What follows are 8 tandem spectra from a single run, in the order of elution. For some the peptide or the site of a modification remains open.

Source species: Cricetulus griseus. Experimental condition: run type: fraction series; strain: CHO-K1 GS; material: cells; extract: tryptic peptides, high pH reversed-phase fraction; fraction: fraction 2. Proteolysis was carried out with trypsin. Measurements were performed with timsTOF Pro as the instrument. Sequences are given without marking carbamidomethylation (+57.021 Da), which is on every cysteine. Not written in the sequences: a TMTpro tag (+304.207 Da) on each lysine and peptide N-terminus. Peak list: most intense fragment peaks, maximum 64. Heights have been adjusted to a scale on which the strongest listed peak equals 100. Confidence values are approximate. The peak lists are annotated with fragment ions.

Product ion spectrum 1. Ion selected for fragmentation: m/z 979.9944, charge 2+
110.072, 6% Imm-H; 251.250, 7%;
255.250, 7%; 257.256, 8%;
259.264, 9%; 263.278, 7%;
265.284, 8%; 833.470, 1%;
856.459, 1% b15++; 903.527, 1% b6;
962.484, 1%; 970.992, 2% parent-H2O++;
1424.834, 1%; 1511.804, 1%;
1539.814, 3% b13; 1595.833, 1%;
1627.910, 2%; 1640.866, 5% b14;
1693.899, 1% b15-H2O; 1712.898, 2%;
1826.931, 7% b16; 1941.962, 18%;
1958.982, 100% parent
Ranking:
1. QLSQAAAAAATNHTADN, very likely
Cleavages seen: 5 of 16 | Protein match: Lysine--tRNA ligase (KARS1, P37879) | Observed mass: 1957.974 Da | Specificity: one end was not made by the enzyme | Order taken from the database: Q1-A6, A7-H13

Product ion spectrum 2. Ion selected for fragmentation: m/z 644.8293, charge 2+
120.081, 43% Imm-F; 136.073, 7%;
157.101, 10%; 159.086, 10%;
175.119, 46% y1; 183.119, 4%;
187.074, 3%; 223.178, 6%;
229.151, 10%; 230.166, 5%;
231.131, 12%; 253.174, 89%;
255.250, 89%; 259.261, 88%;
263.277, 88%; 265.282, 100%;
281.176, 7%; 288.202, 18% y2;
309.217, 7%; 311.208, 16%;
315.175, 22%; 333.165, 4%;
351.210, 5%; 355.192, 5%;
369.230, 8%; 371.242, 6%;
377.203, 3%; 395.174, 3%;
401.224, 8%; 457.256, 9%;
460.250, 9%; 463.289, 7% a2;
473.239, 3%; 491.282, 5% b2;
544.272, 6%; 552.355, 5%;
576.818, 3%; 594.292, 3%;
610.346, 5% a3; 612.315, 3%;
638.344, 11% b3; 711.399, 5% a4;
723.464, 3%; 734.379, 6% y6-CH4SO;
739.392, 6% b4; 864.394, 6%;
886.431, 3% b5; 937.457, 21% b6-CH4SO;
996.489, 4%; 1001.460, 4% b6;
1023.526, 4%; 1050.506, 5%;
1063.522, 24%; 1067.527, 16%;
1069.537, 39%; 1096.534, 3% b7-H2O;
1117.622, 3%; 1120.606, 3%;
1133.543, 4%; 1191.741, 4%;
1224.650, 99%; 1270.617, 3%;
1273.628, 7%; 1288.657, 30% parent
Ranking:
1. GEFTM(+15.99)DLR, likely
Observed mass: 1287.644 Da

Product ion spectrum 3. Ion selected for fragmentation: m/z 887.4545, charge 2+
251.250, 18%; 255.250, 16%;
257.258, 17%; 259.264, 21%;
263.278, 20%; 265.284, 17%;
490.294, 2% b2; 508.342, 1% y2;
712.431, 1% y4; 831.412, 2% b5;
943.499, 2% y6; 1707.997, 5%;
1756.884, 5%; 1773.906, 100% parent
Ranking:
1. ANPEDCAGFGK, very likely
Cleavages seen: 4 of 10 | Observed mass: 1772.894 Da | Specificity: one end was not made by the enzyme | Order taken from the database: A1-N2, P3-D5, C6-A7, G8-F9, G10-K11

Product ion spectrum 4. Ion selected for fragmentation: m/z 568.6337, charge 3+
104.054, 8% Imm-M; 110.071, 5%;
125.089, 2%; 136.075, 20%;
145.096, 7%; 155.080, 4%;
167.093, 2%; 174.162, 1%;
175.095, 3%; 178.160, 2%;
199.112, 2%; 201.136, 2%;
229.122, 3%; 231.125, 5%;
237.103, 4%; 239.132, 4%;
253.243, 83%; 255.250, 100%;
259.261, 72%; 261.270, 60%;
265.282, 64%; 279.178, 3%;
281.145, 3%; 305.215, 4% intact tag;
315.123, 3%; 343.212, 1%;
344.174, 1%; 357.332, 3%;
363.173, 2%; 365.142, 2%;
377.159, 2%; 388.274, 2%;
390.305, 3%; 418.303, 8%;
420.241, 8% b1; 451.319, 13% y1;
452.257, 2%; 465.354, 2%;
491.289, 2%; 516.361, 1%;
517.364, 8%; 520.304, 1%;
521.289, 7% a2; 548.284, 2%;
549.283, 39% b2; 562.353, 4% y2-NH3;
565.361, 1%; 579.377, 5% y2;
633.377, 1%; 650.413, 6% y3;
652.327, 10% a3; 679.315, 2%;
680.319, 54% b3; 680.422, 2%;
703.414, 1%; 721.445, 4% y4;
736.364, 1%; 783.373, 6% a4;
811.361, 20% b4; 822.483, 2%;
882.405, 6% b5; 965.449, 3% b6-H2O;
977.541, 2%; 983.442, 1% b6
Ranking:
1. DEMMATAAQK, near certain
Cleavages seen: 9 of 9 | Protein match: Asparagine synthetase [glutamine-hydrolyzing] (ASNS, P19891) | Observed mass: 1702.879 Da | Specificity: one end was not made by the enzyme | Order taken from the database: none

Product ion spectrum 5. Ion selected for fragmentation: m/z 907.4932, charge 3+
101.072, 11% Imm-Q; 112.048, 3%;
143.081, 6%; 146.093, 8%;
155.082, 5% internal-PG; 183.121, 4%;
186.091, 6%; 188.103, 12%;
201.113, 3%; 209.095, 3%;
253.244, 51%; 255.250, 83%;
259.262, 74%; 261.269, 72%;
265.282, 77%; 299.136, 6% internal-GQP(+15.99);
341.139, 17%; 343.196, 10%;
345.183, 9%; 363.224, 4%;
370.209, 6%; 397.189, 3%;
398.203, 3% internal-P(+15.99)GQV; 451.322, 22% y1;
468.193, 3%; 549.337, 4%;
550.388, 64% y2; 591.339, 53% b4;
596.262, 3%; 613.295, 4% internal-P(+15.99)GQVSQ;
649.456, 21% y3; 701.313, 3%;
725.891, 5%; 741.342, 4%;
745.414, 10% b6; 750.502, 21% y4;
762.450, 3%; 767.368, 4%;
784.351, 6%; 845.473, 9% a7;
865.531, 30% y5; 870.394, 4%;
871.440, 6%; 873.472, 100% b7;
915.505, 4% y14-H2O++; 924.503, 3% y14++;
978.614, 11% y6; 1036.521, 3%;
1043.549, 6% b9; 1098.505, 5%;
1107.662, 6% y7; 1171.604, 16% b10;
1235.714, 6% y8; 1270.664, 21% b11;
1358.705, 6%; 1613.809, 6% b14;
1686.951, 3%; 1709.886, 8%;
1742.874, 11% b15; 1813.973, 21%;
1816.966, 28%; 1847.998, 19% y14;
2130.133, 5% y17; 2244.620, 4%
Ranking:
1. GAGTPGQP(+15.99)GQVSQQELDTVVK, likely
Observed mass: 2719.458 Da

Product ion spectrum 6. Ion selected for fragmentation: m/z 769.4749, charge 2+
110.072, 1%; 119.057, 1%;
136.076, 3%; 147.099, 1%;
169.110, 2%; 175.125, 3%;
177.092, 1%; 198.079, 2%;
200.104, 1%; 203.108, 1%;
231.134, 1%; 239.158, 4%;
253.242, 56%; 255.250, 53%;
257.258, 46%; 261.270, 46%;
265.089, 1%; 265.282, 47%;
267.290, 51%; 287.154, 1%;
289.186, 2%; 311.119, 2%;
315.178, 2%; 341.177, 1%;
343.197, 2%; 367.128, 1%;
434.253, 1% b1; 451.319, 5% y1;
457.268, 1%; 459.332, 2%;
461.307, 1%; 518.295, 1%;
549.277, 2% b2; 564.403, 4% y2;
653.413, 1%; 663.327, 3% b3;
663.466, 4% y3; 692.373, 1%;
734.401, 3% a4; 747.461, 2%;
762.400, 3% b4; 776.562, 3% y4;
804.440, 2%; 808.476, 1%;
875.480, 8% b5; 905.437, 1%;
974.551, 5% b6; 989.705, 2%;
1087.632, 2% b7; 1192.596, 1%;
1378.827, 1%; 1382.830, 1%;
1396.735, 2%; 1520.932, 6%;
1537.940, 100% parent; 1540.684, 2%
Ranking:
1. EDNVLVLK, likely
Observed mass: 1536.935 Da

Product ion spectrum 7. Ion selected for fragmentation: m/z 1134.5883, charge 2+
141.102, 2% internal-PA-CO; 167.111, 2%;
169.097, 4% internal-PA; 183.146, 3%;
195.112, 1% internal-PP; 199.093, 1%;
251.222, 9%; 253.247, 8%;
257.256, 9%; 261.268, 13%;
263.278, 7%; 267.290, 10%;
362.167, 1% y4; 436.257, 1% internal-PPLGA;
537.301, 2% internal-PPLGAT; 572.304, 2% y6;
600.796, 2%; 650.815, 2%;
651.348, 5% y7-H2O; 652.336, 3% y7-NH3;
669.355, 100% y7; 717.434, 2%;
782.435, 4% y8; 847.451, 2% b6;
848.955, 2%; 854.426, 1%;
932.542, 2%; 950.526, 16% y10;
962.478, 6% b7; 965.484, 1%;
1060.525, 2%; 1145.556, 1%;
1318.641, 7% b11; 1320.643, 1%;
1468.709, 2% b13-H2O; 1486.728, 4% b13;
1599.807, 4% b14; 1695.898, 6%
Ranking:
1. DTGPATDPTGTPALPPLGATN, very likely
Cleavages seen: 7 of 20 | Protein match: Perilipin-4 (Plin4, A0A3L7HKZ8) | Observed mass: 2267.162 Da | Specificity: one end was not made by the enzyme | Order taken from the database: D1-T6, P8-T11, P12-A13, P16-L17, G18-N21

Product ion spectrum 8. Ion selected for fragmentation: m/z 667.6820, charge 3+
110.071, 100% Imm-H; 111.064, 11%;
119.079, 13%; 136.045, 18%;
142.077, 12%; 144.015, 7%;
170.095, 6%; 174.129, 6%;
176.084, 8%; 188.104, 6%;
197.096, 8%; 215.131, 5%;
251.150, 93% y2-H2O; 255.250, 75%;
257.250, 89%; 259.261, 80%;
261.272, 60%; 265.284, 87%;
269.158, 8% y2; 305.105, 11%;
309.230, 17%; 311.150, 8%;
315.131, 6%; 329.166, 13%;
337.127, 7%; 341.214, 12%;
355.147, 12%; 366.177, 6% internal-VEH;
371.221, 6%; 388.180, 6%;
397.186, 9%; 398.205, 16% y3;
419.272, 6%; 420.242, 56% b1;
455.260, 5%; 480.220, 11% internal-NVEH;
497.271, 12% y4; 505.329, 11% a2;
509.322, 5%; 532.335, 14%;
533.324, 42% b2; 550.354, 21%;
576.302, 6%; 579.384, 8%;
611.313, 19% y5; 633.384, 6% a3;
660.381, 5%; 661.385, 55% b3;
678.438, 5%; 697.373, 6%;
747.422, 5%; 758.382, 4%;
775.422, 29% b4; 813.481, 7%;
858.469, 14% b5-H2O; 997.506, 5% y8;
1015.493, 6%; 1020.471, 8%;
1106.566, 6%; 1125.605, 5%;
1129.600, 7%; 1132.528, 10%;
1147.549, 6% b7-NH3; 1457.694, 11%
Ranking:
1. DIQNTQCLLNVEHL, near certain
Cleavages seen: 9 of 13 | Observed mass: 2000.024 Da | Specificity: one end was not made by the enzyme | Order taken from the database: T5-Q6, C7-L9, H13-L14